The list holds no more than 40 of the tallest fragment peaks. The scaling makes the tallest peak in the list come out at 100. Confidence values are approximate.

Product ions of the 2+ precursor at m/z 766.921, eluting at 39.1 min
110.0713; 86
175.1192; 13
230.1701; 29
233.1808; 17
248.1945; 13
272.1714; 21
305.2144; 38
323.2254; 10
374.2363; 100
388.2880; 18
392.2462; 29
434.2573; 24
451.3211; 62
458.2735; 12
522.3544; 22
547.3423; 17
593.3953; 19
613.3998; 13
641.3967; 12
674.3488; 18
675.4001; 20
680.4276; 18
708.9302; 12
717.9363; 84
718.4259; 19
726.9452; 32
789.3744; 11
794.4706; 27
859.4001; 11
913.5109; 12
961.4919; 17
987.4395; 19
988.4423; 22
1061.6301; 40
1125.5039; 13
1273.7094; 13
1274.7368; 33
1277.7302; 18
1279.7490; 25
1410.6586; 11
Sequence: (tmtpro)-S(ph)PGLNSAAK(tmtpro) (0.99)
Modifications: a TMTpro tag on the N-terminus, phosphorylation on S1 and a TMTpro tag on K9
Elemental formula: C51[13C]14H112N13[15N]4O22P
Calculated mass: 1531.8257 Da
Explained intensity: 32%
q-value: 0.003
Source protein: B-cell lymphoma/leukemia 11B (BCL11B, Q9C0K0)
Termini: one end was not made by the enzyme
Assignments:
451.3211: y1+
522.3544: y2+
593.3953: y3+
680.4276: y4+
794.4706: y5+
1061.6301: y8+
641.3967: b4-H3PO4+
913.5109: b7-H3PO4+
717.9363: p-H3PO4++
305.2144: intact tag

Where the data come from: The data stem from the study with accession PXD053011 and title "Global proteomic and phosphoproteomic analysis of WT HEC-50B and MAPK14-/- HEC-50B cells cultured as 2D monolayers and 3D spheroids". The biological material was derived from Homo sapiens. The sample: strain: HEC-50B; material: cells; time: 12 days culture; extract: phosphopeptides (Fe-NTA enrichment); mixed conditions: wild type and MAPK14 knockout, 2D monolayer and 3D spheroid; fraction: 3. Digest: trypsin. Which instrument and fragmentation? Orbitrap Exploris 480 and HCD.